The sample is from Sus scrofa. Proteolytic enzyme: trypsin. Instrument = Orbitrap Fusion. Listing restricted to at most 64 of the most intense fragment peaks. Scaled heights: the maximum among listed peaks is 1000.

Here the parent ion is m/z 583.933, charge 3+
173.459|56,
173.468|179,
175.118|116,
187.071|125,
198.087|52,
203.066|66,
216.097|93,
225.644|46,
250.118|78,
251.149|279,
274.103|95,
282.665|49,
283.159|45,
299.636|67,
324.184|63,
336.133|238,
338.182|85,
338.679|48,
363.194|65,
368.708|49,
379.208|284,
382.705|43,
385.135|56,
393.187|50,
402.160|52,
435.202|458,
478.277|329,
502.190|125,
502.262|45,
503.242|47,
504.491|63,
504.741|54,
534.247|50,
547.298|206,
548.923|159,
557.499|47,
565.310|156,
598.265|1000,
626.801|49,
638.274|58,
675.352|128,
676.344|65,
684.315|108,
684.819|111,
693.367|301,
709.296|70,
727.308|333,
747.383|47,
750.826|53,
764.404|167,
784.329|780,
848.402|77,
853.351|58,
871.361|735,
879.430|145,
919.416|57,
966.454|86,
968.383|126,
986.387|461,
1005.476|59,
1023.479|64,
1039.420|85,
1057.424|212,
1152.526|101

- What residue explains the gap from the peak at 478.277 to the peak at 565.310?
  Delta = 87.033; match: serine (S) (residue mass 87.032).

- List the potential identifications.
  LHQVSQADSGEYVC(cm)R [very strong, 99%]

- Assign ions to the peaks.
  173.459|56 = none,
173.468|179 = none,
175.118|116 = y1+,
187.071|125 = internal-AD,
198.087|52 = internal-SQ-H2O,
203.066|66 = internal-DS,
216.097|93 = internal-SQ,
225.644|46 = none,
250.118|78 = none,
251.149|279 = b2+,
274.103|95 = internal-ADS,
282.665|49 = none,
283.159|45 = b5++,
299.636|67 = y4++,
324.184|63 = none,
336.133|238 = y2+,
338.182|85 = b6-H2O++,
338.679|48 = none,
363.194|65 = none,
368.708|49 = none,
379.208|284 = b3+,
382.705|43 = b7++,
385.135|56 = none,
393.187|50 = none,
402.160|52 = internal-SQAD,
435.202|458 = y3+,
478.277|329 = b4+,
502.190|125 = none,
502.262|45 = none,
503.242|47 = b10-H2O++,
504.491|63 = none,
504.741|54 = none,
534.247|50 = none,
547.298|206 = b5-H2O+,
548.923|159 = none,
557.499|47 = none,
565.310|156 = b5+,
598.265|1000 = y4+,
626.801|49 = none,
638.274|58 = none,
675.352|128 = b6-H2O+,
676.344|65 = b6-NH3+,
684.315|108 = none,
684.819|111 = none,
693.367|301 = b6+,
709.296|70 = y5-H2O+,
727.308|333 = y5+,
747.383|47 = b7-NH3+,
750.826|53 = none,
764.404|167 = b7+,
784.329|780 = y6+,
848.402|77 = none,
853.351|58 = y7-H2O+,
871.361|735 = y7+,
879.430|145 = b8+,
919.416|57 = none,
966.454|86 = b9+,
968.383|126 = y8-H2O+,
986.387|461 = y8+,
1005.476|59 = b10-H2O+,
1023.479|64 = b10+,
1039.420|85 = y9-H2O+,
1057.424|212 = y9+,
1152.526|101 = b11+

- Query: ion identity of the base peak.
  m/z 598.265: y4+, the last 4 residues (YVCR), charge 1+.

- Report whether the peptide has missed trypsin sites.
  None were missed.

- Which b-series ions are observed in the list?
  b2, b3, b4, b5, b6, b7, b8, b9, b10 and b11.

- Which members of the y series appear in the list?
  y1, y2, y3, y4, y5, y6, y7, y8 and y9.